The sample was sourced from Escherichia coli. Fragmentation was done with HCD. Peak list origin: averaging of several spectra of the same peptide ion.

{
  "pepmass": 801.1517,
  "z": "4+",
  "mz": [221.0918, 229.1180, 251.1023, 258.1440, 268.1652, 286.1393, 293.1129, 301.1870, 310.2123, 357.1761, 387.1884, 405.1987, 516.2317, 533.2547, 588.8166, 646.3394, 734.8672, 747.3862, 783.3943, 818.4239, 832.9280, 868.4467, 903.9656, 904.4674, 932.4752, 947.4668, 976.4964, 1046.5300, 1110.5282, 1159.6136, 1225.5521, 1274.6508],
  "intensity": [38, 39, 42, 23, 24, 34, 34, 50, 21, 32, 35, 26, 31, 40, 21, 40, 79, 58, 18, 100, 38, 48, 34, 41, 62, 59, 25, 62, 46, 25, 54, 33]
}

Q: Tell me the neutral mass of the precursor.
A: First m/z − 1.00728, then × 4: 3200.578 Da.

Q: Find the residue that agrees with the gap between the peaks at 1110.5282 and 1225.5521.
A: Measured gap 115.0239 versus residue mass 115.0269: a match to aspartate (D).

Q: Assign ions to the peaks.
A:
- y3 +EEK, 405.1987
- y4 +Q, 533.2547
- y5 +L, 646.3394
- y6 +T, 747.3862
- y7 +A, 818.4239
- y8 +E, 947.4668
- y9 +Y, 1110.5282
- y10 +D, 1225.5521
- b10 2+, 588.8166
- b12 2+ +YE, 734.8672
- b13 2+ +P, 783.3943
- b14 2+ +V, 832.9280
- b15 2+ +A, 868.4467
- b16 2+ +A, 903.9656
- b17 2+ +G, 932.4752
- b19 2+ +LD, 1046.5300
- y2-H2O, 258.1440
- y3-H2O, 387.1884
- y4-NH3, 516.2317
- LD internal, 229.1180
- PVA internal, 268.1652
- GLD internal, 286.1393
- YE internal, 293.1129
- AGLD internal, 357.1761
- b16 2+ 13C, 904.4674

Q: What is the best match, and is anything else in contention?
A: RAGFRDVVFQYEPVAAGLDYEATLQEEK (confidence 0.99)

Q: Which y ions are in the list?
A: y3, y4, y5, y6, y7, y8, y9 and y10.

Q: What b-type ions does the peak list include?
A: b10, b12, b13, b14, b15, b16, b17 and b19.

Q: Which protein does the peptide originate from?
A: Uncharacterized chaperone protein YegD (yegD, P36928), residues 182 to 209.